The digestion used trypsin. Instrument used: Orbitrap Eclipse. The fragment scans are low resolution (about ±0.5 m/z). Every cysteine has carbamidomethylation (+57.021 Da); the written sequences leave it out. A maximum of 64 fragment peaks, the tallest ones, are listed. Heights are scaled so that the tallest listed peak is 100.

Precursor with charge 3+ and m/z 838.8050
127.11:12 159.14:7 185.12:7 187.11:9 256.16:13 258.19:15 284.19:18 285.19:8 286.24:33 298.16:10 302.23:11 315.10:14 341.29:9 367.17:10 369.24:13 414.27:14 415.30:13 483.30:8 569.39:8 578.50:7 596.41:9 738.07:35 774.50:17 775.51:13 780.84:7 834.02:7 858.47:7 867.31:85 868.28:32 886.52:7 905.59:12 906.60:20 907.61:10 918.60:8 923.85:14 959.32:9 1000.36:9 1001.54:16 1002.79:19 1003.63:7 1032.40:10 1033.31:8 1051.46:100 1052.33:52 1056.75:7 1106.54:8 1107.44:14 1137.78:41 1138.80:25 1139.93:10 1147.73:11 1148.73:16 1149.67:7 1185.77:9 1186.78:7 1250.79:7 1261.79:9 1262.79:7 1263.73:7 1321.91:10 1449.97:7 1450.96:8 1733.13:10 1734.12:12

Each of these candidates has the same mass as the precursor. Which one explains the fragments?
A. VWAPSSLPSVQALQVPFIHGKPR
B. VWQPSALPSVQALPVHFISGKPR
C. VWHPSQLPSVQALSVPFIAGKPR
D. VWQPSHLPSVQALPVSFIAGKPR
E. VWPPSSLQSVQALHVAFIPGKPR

Answer: B
Matched fragment ions of the b and y series: 2 for A, 14 for B, 3 for C, 7 for D and 1 for E.

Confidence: 99%
Peak labels:
1137.78: y10
569.39: y10++
1250.79: y11
1321.91: y12
1449.97: y13
1733.13: y16
867.31: y16++
578.50: y16+++
923.85: y17++
959.32: y18++
1002.79: y19++
1051.46: y20++
286.24: b2
414.27: b3
738.07: b14++
780.84: b22+++
258.19: a2
483.30: a4
159.14: W immonium
1138.80: y10 M+1
1450.96: y13 M+1
1734.12: y16 M+1